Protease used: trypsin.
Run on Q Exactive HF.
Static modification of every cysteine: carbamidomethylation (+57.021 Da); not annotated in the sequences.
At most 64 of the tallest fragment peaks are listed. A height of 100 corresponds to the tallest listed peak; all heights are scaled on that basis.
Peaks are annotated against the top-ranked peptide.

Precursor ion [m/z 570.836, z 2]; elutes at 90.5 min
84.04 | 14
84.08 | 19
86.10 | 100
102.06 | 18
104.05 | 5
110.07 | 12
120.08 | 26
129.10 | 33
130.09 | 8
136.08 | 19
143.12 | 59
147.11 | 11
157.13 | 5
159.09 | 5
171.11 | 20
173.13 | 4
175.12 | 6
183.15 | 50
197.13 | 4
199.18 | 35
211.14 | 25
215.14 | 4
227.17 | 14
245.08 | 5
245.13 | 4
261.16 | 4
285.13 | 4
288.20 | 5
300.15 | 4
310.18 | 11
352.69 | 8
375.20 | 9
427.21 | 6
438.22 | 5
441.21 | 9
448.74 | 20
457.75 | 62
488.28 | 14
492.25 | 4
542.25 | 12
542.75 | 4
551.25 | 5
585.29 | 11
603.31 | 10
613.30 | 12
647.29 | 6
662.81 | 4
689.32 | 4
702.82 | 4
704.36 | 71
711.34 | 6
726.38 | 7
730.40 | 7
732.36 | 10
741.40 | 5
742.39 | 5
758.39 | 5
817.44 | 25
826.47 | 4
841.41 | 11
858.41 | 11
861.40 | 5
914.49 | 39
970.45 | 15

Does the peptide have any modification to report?
No, none.

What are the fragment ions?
[(147.11, "y1 +K"), (261.16, "y3 +GG"), (375.20, "y5 +GG"), (488.28, "y6 +L"), (603.31, "y7 +D"), (704.36, "y8 +T"), (817.44, "y9 +L"), (914.49, "y10 +P"), (457.75, "y10²⁺"), (227.17, "b2 +LL"), (129.10, "y1-H2O"), (130.09, "y1-NH3"), (448.74, "y10-H2O²⁺"), (199.18, "a2"), (183.15, "int LP-CO"), (197.13, "int LT-H2O"), (211.14, "int LP"), (215.14, "int LT"), (84.08, "K-NH3 immonium"), (86.10, "L/I immonium")]

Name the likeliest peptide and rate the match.
LLPLTDLGGGGK, probability 0.99
Probably co-isolated: GIEDIATMYK, charge 2, m/z 570.78; its peaks: b2 171.11, b3 300.15, y2 310.18, y3 441.21, y5 613.30, y7 841.41, y8 970.45